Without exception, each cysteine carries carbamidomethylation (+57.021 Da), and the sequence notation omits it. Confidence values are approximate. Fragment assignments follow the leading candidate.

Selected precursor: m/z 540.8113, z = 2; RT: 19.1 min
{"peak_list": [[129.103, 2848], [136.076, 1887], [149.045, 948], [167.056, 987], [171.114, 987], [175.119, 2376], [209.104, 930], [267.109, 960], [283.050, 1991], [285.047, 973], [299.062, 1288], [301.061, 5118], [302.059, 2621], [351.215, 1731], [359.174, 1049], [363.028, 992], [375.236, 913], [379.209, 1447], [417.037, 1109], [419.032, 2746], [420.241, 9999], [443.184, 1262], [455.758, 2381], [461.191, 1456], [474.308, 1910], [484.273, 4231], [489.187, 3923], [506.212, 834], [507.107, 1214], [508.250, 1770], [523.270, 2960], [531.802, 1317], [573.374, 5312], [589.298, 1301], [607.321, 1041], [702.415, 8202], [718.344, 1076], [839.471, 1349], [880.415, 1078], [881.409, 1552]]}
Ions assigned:
171.11	b2
175.12	y1
209.10	int(AH)
267.11	int(HE)
351.22	a4
375.24	y3
379.21	b4
420.24	y7(2+)
455.76	y8(2+)
474.31	y4
484.27	y9(2+)
508.25	b5
531.80	p-H2O(2+)
573.37	y5
607.32	b6
702.42	y6
839.47	y7
Candidate sequences:
  LGAHEVVISR (99%)
Modifications: none
Chemical formula: C47H81N15O14
Theoretical neutral mass: 1079.6087 Da
Share of listed intensity explained: 53%
Bonds covered: 8 of 9

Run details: Proteolytic enzyme: trypsin. Measured on LTQ Orbitrap Elite (HCD).